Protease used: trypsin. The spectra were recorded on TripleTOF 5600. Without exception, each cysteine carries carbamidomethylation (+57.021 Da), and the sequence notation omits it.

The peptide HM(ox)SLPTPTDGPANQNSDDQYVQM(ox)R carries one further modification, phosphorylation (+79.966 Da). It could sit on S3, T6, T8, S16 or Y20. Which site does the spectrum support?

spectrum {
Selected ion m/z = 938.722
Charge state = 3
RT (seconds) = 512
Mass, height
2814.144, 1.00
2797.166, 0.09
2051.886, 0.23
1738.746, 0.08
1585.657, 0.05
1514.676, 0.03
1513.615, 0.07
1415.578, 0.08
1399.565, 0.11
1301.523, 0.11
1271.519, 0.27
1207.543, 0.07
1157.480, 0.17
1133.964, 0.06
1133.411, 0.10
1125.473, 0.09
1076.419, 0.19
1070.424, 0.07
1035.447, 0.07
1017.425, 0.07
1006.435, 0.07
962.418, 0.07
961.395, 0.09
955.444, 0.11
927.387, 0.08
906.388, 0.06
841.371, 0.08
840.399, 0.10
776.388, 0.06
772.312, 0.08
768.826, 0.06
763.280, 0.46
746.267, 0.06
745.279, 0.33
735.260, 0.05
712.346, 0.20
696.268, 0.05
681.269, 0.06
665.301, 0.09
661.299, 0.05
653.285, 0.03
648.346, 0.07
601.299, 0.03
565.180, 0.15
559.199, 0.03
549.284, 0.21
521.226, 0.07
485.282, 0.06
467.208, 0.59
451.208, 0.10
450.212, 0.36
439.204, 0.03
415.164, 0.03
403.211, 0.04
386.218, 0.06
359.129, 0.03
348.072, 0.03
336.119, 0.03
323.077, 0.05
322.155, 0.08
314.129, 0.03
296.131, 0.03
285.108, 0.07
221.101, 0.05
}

S3, not T6, is consistent with b4 at 565.180 and y20++ at 1125.473. b4 at 565.180, b6 at 763.280 and y18 at 2051.886 can be matched with the modification on S3, but not with it on T8. A modification at S3 accounts for b6 at 763.280, b9 at 1076.419 and y18 at 2051.886, whereas one at S16 does not. S3 is the modified position, so the peptide reads HM(ox)S(ph)LPTPTDGPANQNSDDQYVQM(ox)R.

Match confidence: secure, 99%
Fragment matches: 2814.144 = precursor, 467.208 = b4-H3PO4, 763.280 = b6, 450.212 = y3, 745.279 = b6-H2O, 1271.519 = y10, 2051.886 = y18, 549.284 = y4, 712.346 = y5, 1076.419 = b9, 1157.480 = y9, 565.180 = b4, 1301.523 = b12, 1399.565 = y11, 955.444 = y7, 1133.411 = b10, 840.399 = y6, 665.301 = b6-H3PO4, 961.395 = b8, 1125.473 = y20++, 1738.746 = y15, 841.371 = y14++, 322.155 = y2, 772.312 = b14++, 927.387 = y16++, 1415.578 = b13, 1017.425 = y18-H2O++, 1513.615 = y12, 648.346 = y5-CH4SO, 1035.447 = b10-H3PO4, 485.282 = y4-CH4SO, 221.101 = b2-CH4SO